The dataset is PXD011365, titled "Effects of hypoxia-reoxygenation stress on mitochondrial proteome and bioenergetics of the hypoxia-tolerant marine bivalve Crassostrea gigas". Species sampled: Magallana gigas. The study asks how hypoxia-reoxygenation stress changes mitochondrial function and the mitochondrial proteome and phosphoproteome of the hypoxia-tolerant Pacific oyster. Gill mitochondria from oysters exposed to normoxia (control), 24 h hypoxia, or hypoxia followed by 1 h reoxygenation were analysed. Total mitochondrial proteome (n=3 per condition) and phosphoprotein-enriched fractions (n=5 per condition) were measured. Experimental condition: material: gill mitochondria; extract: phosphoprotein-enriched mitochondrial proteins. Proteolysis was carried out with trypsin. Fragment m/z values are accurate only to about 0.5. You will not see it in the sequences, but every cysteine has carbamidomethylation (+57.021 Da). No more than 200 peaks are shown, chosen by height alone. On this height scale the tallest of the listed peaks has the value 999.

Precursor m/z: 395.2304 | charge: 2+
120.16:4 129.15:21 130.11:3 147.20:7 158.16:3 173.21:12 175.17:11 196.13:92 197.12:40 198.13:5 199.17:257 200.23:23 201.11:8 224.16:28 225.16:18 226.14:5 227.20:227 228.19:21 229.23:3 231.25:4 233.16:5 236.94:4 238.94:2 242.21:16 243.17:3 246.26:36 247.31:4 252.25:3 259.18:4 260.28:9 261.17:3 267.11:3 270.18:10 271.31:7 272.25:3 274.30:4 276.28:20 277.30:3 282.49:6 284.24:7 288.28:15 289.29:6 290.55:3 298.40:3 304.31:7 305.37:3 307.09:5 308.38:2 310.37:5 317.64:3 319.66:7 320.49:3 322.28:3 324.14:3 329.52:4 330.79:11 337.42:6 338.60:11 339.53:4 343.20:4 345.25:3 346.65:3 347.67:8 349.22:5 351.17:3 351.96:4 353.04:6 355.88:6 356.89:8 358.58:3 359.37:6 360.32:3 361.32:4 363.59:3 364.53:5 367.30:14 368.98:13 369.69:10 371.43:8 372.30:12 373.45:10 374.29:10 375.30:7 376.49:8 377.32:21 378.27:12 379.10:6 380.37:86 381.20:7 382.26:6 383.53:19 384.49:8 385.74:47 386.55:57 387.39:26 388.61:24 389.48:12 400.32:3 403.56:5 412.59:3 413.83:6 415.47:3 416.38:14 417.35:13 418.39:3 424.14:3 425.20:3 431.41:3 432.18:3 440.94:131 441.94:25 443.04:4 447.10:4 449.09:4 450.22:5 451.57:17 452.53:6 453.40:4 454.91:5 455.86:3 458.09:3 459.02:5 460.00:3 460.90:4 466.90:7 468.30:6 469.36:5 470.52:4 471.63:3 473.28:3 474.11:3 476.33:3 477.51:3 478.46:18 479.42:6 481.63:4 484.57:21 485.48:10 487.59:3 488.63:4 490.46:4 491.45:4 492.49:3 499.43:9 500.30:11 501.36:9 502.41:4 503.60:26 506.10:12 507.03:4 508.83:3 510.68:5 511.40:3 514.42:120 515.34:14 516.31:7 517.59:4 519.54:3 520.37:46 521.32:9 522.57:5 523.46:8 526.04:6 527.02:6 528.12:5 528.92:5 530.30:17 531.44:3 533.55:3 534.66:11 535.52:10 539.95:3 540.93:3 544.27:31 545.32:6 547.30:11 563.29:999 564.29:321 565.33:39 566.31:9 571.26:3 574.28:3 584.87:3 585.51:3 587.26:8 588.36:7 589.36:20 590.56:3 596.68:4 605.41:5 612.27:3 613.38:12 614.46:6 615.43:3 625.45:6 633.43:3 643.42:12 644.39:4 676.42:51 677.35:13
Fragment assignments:
129.15  y1-H2O
199.17  a2
227.20  b2
246.26  y2
544.27  b5
545.32  b5 iso1
563.29  y5
564.29  y5 iso1
676.42  y6
677.35  y6 iso1
Candidate: LLGMEVK
Conf.: good
Modified residues: none; Formula: C35H64N8O10S; Calculated monoisotopic mass: 788.4466 Da; Precursor error: -0.5 ppm; Matched intensity: 50%; Backbone bonds with an ion: 3 of 6; Precursor neutral mass: 788.446 Da; Order not fixed by the main ion series: G3-E5, V6-K7